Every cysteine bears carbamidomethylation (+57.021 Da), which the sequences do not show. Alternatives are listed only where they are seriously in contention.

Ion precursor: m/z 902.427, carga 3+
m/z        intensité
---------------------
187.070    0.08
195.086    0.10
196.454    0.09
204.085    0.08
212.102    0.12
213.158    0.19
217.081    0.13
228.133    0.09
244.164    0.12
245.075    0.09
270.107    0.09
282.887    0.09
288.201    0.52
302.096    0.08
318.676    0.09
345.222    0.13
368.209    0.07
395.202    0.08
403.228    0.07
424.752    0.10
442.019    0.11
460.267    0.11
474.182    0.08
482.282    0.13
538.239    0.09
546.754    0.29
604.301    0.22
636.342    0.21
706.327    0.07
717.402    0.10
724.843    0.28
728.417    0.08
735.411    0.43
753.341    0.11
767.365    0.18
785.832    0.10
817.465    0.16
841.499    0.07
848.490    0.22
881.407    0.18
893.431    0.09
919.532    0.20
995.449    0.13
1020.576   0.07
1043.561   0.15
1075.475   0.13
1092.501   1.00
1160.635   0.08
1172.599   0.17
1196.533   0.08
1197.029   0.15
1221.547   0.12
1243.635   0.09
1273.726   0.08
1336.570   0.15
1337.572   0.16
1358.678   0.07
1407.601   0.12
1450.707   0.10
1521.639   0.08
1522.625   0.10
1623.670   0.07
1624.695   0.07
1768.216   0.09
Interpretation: GHTVIQVLATDADEPNNYNSDLRY
Posterior probability: 90%
Mods: none; Chemical formula: C116H177N33O42; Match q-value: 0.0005; Protein: Cadherin-1 (CDH1, A0A0E3DBY0); Location: 302-325; Species: Sparus aurata; Termini: one end was not made by the enzyme
Fragment matches: 767.365 y6 | 785.832 y13 2+ | 195.086 b2 | 395.202 b4 | 636.342 b6 | 318.676 b6 2+ | 735.411 b7 | 368.209 b7 2+ | 848.490 b8 | 424.752 b8 2+ | 919.532 b9 | 460.267 b9 2+ | 1020.576 b10 | 1450.707 b14 | 717.402 b7-H2O | 302.096 DAD internal

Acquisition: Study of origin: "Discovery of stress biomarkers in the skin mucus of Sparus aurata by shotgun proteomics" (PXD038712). The sample originates from Sparus aurata. Enzyme: trypsin. The mass spectrometer was Q Exactive.